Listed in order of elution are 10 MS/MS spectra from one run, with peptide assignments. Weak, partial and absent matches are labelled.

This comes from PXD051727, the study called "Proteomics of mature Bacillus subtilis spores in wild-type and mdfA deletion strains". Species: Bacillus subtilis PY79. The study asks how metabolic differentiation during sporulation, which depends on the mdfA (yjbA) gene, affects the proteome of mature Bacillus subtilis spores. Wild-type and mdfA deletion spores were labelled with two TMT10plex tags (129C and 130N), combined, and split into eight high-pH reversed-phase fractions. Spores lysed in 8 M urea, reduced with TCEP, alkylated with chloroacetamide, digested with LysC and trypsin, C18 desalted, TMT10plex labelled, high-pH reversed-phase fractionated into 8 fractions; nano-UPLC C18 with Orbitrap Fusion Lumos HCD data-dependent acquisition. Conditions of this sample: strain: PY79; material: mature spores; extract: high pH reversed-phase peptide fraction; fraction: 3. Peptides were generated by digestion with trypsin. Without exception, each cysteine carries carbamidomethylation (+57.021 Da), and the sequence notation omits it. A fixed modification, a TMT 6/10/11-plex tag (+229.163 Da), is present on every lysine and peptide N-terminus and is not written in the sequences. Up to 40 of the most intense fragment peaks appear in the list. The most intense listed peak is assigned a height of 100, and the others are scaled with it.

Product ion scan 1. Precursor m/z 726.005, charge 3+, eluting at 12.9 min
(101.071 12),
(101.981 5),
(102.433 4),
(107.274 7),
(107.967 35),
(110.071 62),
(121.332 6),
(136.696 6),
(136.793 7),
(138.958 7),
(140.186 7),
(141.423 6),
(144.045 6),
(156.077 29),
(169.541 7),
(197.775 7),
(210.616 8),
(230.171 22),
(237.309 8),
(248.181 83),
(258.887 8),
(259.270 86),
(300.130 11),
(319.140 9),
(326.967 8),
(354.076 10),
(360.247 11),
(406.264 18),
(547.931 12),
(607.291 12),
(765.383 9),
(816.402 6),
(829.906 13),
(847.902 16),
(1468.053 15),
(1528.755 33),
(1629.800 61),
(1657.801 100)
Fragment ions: nothing assigned
Best match: unidentified

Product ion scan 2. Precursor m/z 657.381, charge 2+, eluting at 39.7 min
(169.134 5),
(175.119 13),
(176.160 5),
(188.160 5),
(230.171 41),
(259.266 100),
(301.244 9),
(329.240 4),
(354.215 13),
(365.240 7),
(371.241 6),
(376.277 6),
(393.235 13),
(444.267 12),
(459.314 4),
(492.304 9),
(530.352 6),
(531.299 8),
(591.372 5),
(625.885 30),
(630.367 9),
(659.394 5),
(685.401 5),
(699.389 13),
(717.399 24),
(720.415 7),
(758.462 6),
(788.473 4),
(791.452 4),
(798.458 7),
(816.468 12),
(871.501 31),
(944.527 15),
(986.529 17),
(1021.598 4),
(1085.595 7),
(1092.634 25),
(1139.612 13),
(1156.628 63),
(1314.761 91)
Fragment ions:
- y1 +K, 376.28
- b1 +Y, 393.24
- b2 +V, 492.30
- b3 +V, 591.37
- b4 +E, 720.42
- b5 +A, 791.45
- y2-CH4SO, 459.31
- y3-CH4SO, 530.35
- y4-CH4SO, 659.39
- y5-CH4SO, 758.46
- a1, 365.24
- tag ion, 230.17
Best match: YVVEAM[+15.9949]K (confidence 85%)

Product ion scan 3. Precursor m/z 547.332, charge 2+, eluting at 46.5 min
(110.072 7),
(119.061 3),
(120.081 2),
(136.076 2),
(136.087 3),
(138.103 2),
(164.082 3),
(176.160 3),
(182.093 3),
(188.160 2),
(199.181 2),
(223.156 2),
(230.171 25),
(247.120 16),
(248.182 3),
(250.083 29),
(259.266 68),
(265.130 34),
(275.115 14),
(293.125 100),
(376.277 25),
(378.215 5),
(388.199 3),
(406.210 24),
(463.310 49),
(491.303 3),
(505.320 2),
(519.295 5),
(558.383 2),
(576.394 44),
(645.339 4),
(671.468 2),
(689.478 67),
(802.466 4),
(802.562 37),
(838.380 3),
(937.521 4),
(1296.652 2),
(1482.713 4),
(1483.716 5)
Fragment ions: nothing assigned
Best match: none found

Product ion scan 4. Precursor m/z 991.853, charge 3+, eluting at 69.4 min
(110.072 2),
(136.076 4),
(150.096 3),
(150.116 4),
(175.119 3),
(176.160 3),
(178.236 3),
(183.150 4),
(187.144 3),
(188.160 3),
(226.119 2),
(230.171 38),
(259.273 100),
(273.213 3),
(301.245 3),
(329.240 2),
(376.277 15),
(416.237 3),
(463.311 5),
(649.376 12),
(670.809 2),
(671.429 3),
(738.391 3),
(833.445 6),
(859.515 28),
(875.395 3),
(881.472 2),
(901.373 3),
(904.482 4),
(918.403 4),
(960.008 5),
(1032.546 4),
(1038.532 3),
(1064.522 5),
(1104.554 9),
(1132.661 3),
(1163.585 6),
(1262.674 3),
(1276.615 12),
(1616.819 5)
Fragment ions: nothing assigned
Best match: unassigned

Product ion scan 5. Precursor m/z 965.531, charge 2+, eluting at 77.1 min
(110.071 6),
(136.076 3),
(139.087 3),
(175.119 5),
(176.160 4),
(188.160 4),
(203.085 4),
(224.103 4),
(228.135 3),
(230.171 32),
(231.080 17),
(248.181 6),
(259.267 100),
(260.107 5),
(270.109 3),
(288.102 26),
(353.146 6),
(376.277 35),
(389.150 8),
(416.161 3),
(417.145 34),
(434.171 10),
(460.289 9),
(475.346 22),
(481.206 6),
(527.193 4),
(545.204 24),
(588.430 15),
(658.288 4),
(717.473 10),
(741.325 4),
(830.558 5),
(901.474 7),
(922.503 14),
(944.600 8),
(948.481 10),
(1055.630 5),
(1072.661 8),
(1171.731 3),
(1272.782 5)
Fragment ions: nothing assigned
Best match: not identified

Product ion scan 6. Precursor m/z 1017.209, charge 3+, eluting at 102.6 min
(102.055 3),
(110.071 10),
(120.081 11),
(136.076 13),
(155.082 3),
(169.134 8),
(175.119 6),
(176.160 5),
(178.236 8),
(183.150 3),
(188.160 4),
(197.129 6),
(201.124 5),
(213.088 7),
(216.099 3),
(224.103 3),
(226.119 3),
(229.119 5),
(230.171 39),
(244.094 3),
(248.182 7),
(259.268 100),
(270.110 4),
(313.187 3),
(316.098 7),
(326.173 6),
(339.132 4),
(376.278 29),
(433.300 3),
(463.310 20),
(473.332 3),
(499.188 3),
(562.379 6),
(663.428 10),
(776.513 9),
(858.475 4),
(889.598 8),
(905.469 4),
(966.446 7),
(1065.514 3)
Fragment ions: nothing assigned
Best match: not identified

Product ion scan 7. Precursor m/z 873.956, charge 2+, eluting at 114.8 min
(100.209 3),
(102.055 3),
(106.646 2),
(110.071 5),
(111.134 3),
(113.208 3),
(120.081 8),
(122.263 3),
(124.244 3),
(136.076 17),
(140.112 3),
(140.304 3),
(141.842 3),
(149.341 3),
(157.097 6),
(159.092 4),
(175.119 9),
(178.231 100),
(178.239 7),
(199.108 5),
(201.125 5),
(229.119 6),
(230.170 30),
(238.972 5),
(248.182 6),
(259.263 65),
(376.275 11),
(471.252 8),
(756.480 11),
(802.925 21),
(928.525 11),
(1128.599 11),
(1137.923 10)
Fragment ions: nothing assigned
Best match: no confident match

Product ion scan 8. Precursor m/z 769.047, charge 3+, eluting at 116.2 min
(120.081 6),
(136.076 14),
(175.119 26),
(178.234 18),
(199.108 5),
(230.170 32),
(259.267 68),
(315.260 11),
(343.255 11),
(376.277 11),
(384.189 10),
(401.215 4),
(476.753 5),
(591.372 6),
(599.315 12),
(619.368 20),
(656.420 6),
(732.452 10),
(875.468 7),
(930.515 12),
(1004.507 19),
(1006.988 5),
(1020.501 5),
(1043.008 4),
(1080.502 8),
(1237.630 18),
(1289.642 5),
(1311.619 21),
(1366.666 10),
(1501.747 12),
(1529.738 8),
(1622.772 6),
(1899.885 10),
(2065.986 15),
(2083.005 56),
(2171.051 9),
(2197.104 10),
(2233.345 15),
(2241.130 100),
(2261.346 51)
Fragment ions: nothing assigned
Best match: unidentified

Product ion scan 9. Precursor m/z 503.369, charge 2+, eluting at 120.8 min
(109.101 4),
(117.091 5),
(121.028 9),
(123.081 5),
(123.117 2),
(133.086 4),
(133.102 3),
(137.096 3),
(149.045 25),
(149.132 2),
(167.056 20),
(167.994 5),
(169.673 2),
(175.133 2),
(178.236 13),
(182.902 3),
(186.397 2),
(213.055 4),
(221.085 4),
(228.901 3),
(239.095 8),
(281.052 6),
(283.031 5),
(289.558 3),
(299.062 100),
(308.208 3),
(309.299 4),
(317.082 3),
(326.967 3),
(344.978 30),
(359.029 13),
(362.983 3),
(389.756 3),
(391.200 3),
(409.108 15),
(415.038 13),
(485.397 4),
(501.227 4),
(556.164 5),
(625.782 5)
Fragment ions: nothing assigned
Best match: none found

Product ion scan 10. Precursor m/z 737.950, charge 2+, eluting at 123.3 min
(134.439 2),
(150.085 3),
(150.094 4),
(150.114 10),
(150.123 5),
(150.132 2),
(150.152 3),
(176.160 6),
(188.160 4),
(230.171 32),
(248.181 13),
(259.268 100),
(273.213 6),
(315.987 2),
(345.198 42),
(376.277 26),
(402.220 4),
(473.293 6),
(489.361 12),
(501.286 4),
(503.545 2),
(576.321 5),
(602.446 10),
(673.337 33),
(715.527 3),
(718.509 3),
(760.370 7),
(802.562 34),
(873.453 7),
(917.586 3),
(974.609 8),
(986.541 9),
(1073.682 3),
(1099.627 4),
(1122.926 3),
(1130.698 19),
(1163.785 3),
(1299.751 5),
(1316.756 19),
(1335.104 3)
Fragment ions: nothing assigned
Best match: unassigned